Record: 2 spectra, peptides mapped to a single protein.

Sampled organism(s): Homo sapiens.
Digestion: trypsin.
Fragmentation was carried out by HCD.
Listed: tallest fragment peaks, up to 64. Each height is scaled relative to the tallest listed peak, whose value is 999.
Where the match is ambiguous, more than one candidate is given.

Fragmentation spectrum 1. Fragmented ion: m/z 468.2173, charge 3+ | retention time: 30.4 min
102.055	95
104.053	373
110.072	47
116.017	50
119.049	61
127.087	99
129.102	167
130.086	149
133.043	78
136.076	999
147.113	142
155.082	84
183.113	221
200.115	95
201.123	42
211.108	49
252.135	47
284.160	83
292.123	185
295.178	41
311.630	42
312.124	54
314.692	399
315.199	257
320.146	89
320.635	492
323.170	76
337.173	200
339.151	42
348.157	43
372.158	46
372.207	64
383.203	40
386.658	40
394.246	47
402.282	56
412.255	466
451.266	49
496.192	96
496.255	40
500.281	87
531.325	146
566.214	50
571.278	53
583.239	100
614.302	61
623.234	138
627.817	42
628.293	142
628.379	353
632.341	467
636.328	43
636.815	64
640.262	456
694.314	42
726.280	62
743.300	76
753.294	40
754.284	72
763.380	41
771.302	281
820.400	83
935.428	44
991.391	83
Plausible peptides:
1) (carb)-RHMDGMYGPPAK [99%]
Ion assignments:
imm. M 104.053
imm. H 110.072
GP-CO internal 127.087
y1-H2O 129.102
y1-NH3 130.086
imm. Y 136.076
y1 147.113
GP internal 155.082
b1 200.115
y2-NH3 201.123
GPP internal 252.135
b4 2+ 292.123
b5-H2O 2+ 311.630
b5-NH3 2+ 312.124
y3 315.199
b2-NH3 320.146
b5 2+ 320.635
GPPA internal 323.170
b2 337.173
y4-H2O 394.246
y4 412.255
b8 2+ 496.192
b4-NH3 566.214
b4 583.239
b5-NH3 623.234
y6 632.341
b5 640.262
b6-H2O 753.294
y7 763.380
b6 771.302
y8 820.400
y9 935.428
b8 991.391

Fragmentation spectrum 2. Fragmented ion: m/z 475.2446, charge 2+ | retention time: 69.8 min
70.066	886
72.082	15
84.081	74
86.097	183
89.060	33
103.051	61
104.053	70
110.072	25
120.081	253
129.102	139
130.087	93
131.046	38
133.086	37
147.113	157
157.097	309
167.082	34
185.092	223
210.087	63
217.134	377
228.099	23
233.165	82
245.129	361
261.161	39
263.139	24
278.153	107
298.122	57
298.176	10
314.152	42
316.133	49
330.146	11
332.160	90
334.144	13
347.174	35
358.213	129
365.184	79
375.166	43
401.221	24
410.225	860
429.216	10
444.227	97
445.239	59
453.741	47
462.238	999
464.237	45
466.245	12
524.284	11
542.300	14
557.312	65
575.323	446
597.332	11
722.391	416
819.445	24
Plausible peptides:
1) (carb)-SPFLPSMK [99%]
Ion assignments:
imm. P 70.066
imm. K-NH3 84.081
imm. L/I 86.097
a1 103.051
imm. M 104.053
imm. F 120.081
y1-H2O 129.102
y1-NH3 130.087
b1 131.046
y1 147.113
PS-CO internal 157.097
PS-H2O internal 167.082
PS internal 185.092
b2-H2O 210.087
PF-CO internal 217.134
b2 228.099
FL-CO internal 233.165
PF internal 245.129
FL internal 261.161
y2 278.153
PSM-H2O internal 298.122
LPS internal 298.176
PSM internal 316.133
a3 347.174
PFL internal 358.213
y3 365.184
b3 375.166
y7-H2O 2+ 401.221
y7 2+ 410.225
LPSM internal 429.216
y4-H2O 444.227
y4 462.238
parent-H2O 2+ 466.245
PFLPS internal 542.300
y5-H2O 557.312
y5 575.323
y6 722.391
y7 819.445

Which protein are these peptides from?
AT-rich interactive domain-containing protein 1B (ARID1B, Q8NFD5).